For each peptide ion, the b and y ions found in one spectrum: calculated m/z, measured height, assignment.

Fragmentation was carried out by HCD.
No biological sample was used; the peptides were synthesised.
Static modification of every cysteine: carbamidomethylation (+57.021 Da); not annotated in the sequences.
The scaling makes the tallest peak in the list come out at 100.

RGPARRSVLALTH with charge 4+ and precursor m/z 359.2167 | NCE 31
129.066:1 = y2++
156.077:100 = y1+
214.130:6 = b2+
232.146:8 = b6+++
257.124:20 = y2+
261.156:7 = b7+++
269.664:1 = b5++
294.179:7 = b8+++
327.203:2 = y6++
331.874:13 = b9+++
347.715:7 = b6++
355.553:47 = b10+++
370.208:8 = y3+
375.228:1 = y10+++
382.220:1 = b4+
393.247:31 = b11+++
426.586:7 = y12+++
426.930:24 = b12+++
440.765:5 = b8++
441.246:12 = y4+
497.307:10 = b9++
532.825:41 = b10++
538.321:1 = b5+
589.367:15 = b11++

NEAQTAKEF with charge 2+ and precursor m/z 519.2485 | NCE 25
166.086:23 = y1+
244.093:81 = b2+
295.129:5 = y2+
315.130:35 = b3+
362.187:2 = y6++
372.188:4 = b7++
397.706:3 = y7++
423.224:17 = y3+
436.709:11 = b8++
443.188:9 = b4+
462.227:2 = y8++
494.261:14 = y4+
544.236:6 = b5+
595.309:37 = y5+
615.273:7 = b6+
723.367:36 = y6+
743.368:4 = b7+
794.404:100 = y7+
872.411:24 = b8+
923.447:4 = y8+

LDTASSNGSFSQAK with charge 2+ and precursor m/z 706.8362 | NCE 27
147.113:7 = y1+
218.150:12 = y2+
229.118:33 = b2+
330.166:26 = b3+
346.208:6 = y3+
401.203:9 = b4+
433.241:15 = y4+
488.235:9 = b5+
506.738:4 = y10++
575.267:6 = b6+
580.309:14 = y5+
592.781:14 = y12++
667.341:14 = y6+
689.310:11 = b7+
724.362:32 = y7+
838.405:34 = y8+
925.437:57 = y9+
1012.469:100 = y10+
1083.506:37 = y11+
1184.554:17 = y12+
1299.581:11 = y13+

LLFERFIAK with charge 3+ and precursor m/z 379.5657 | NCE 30
147.113:68 = y1+
218.150:48 = y2+
227.175:14 = b2+
317.705:5 = y5++
331.234:2 = y3+
382.227:9 = y6++
455.761:100 = y7++
478.302:2 = y4+
512.303:51 = y8++
634.404:10 = y5+
763.446:32 = y6+
806.456:23 = b6+
910.515:23 = y7+

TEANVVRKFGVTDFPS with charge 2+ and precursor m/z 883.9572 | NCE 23
203.103:53 = y2+
231.098:12 = b2+
302.135:4 = b3+
350.171:36 = y3+
416.178:6 = b4+
515.246:13 = b5+
566.246:10 = y5+
601.338:3 = b11++
614.314:4 = b6+
651.862:9 = b12++
709.375:75 = b13++
722.336:5 = y7+
733.394:9 = y13++
768.912:50 = y14++
770.416:9 = b7+
782.910:100 = b14++
831.436:15 = b15++
869.404:3 = y8+
898.510:10 = b8+
997.499:4 = y9+
1045.579:11 = b9+
1102.600:3 = b10+
1153.600:3 = y10+
1201.669:21 = b11+
1252.668:4 = y11+
1417.743:20 = b13+
1564.812:14 = b14+

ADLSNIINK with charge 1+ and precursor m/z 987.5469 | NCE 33
147.113:18 = y1+
261.156:46 = y2+
300.155:28 = b3+
374.240:51 = y3+
387.187:13 = b4+
487.324:17 = y4+
501.230:67 = b5+
614.314:100 = b6+
688.399:14 = y6+
727.398:14 = b7+
801.483:20 = y7+
841.441:9 = b8+

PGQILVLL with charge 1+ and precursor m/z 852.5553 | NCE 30
155.081:2 = b2+
245.186:2 = y2+
283.140:100 = b3+
396.224:85 = b4+
509.308:95 = b5+
608.377:66 = b6+
721.461:22 = b7+

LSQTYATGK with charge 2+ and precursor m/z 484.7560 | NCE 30
147.113:5 = y1+
201.123:31 = b2+
204.134:19 = y2+
270.145:3 = y5++
305.182:31 = y3+
329.182:3 = b3+
376.219:23 = y4+
384.698:8 = y7++
428.214:4 = y8++
430.230:3 = b4+
539.282:34 = y5+
640.330:74 = y6+
768.389:55 = y7+
855.421:100 = y8+

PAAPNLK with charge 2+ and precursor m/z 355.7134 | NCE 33
147.113:22 = y1+
169.097:42 = b2+
240.134:28 = b3+
260.197:23 = y2+
337.187:6 = b4+
374.240:14 = y3+
451.230:14 = b5+
471.293:100 = y4+
542.330:34 = y5+
564.314:2 = b6+
613.367:47 = y6+